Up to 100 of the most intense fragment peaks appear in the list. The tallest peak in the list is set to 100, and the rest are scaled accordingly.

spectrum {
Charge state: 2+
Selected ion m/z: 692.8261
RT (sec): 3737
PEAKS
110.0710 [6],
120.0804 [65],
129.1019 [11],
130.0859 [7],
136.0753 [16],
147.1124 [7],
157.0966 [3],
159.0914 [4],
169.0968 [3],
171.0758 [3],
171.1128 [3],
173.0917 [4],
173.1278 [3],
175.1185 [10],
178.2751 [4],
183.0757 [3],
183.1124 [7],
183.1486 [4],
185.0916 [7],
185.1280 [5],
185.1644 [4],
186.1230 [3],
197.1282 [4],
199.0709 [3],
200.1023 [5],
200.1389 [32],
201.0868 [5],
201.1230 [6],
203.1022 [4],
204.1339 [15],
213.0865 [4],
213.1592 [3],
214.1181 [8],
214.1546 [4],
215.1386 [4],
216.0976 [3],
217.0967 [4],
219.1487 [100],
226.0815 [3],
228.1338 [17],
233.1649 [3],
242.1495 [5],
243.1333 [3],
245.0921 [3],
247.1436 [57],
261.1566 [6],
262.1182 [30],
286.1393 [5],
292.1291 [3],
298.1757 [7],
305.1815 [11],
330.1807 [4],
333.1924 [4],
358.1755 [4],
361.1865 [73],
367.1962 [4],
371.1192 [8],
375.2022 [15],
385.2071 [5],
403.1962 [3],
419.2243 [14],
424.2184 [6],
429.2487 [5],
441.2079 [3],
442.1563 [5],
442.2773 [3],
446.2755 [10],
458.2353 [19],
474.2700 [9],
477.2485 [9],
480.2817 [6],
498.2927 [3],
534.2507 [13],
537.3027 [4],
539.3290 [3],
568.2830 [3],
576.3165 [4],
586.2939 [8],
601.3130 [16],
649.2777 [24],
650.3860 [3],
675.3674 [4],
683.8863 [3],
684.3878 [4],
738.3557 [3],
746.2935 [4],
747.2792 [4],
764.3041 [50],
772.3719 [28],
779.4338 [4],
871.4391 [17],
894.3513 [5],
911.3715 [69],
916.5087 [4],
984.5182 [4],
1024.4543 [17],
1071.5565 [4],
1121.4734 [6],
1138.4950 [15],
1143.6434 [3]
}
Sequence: VFNLFDDDNTGK [very strong, 99%]
PTMs: none; Elemental formula: C61H89N15O22; Intensity explained: 64%; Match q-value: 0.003; Order not shown by the fragments: V1-F2
Matched peaks: Imm-F = 120.0804, y(1)-H2O = 129.1019, y(1)-NH3 = 130.0859, y(1) = 147.1124, y(2)-H2O = 186.1230, NL-CO internal = 200.1389, y(2) = 204.1339, NT internal = 216.0976, a(2) = 219.1487, NL internal = 228.1338, b(2) = 247.1436, FN internal = 262.1182, y(3) = 305.1815, a(3) = 333.1924, b(3) = 361.1865, FNL internal = 375.2022, y(4) = 419.2243, a(4) = 446.2755, b(4) = 474.2700, y(5) = 534.2507, y(6) = 649.2777, y(7)-H2O = 746.2935, y(7)-NH3 = 747.2792, y(7) = 764.3041, y(8)-NH3 = 894.3513, y(8) = 911.3715, y(9) = 1024.4543, y(10)-NH3 = 1121.4734, y(10) = 1138.4950

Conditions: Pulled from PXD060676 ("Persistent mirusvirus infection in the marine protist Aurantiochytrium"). Recorded for this sample: organism: Aurantiochytrium limacinum; strain: ATCC MYA-1381. Digestion of the proteins employed trypsin. Instrument: Orbitrap Fusion Lumos; fragmentation: HCD.